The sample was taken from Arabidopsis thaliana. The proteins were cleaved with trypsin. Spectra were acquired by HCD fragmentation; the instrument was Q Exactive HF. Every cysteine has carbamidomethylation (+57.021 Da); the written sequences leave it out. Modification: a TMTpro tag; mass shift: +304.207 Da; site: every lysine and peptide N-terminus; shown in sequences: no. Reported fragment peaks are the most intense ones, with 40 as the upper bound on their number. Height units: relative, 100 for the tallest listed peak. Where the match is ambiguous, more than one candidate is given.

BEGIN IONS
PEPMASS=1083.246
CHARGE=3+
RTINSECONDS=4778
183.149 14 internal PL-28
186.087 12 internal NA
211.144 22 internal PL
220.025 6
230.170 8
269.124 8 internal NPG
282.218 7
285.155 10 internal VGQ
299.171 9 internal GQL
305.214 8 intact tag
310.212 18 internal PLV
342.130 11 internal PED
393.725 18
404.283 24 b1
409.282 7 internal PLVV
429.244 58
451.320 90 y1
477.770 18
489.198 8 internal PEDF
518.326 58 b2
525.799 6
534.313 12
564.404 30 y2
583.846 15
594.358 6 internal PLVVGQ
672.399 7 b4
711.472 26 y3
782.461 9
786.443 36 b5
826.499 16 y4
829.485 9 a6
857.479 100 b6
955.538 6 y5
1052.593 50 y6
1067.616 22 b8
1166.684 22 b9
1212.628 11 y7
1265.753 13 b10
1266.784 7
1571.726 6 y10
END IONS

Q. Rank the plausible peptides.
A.
1. VNPGNAPLVVGQLLDDECPEDFIK (confidence 99%)

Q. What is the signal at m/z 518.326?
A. The peak at m/z 518.326 is the ion b2, which here means the first 2 residues (VN), charge 1+.